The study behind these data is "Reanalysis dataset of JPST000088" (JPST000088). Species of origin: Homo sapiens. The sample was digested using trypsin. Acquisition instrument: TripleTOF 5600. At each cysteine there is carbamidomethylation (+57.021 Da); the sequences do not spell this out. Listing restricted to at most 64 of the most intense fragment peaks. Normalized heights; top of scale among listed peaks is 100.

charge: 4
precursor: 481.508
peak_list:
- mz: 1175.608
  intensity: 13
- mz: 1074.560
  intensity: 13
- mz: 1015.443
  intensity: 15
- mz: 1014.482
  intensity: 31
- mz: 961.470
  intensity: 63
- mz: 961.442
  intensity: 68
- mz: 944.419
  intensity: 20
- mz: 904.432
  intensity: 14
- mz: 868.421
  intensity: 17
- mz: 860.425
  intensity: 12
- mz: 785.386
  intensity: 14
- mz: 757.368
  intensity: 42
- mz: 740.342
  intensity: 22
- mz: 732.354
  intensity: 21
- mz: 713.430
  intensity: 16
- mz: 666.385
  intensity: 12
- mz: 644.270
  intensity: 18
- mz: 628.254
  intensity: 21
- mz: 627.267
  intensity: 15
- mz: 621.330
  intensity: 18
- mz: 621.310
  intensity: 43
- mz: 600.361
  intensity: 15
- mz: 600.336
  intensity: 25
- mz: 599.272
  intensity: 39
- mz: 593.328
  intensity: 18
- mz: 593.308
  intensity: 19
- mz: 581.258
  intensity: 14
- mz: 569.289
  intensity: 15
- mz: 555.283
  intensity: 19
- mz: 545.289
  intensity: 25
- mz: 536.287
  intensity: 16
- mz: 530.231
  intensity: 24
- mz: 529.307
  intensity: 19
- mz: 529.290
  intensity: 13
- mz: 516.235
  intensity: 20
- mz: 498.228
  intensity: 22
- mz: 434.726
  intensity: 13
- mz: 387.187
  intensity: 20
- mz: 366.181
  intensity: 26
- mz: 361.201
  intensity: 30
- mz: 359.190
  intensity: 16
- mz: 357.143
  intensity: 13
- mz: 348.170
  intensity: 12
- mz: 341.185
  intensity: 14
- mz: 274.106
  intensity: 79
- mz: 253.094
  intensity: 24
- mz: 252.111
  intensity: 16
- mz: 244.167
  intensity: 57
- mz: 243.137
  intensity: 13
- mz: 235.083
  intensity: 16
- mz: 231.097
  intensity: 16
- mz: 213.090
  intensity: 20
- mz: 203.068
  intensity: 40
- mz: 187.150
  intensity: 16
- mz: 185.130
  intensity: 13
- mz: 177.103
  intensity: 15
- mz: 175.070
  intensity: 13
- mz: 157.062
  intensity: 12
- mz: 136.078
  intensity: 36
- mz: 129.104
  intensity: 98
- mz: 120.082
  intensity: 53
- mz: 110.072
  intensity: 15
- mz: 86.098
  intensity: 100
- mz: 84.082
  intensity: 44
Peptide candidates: {"RFGPYYTEPVIAGLDPK": "99%"}
Formula: C91H135N21O25
Intensity explained: 35%
Bonds covered: 8 of 16
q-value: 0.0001
Organism: Homo sapiens
Peak annotations: 244.17: y2 | 359.19: y3 | 529.29: y5 | 600.34: y6 | 713.43: y7 | 361.20: b3 | 621.31: b5 | 1014.48: b8 | 129.10: y1-H2O | 341.19: y3-H2O | 84.08: K-NH3 immonium | 86.10: L/I immonium | 120.08: F immonium | 136.08: Y immonium